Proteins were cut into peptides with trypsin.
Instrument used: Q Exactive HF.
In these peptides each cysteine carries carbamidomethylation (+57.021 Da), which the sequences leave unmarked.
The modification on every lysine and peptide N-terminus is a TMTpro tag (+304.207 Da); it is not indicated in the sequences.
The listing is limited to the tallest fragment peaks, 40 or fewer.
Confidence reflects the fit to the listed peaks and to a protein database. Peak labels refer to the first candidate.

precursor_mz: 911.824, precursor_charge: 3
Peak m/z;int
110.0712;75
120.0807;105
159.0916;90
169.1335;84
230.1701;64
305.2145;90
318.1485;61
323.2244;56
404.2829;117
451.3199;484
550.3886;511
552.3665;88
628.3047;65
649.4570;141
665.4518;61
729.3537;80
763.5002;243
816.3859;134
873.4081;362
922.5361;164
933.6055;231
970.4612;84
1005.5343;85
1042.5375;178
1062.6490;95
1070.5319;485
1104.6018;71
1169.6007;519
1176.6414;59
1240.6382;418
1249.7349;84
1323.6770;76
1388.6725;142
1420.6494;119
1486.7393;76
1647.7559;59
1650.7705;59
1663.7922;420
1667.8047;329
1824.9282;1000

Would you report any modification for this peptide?
Yes, list oxidation on M2 and oxidation on M10.

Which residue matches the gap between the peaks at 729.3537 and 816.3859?
They sit 87.0322 apart, and that matches serine (S) (residue mass 87.0320).

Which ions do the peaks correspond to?
451.3199 y1, 550.3886 y2, 649.4570 y3, 763.5002 y4, 933.6055 y6, 1062.6490 y7, 729.3537 b3, 816.3859 b4, 873.4081 b5, 970.4612 b6, 1005.5343 b7-CH4SO, 1104.6018 b8-CH4SO, 318.1485 internal VAM[+15.9949], 159.0916 imm(W), 305.2145 tag ion

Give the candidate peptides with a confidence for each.
YM[+15.9949]NSGPVVAM[+15.9949]VWEGLNVVK (99%)

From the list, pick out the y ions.
y1, y2, y3, y4, y6 and y7.

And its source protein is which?
Nucleoside diphosphate kinase B (Nme2, P19804), residues 67 to 85.

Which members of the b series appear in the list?
b3, b4, b5 and b6.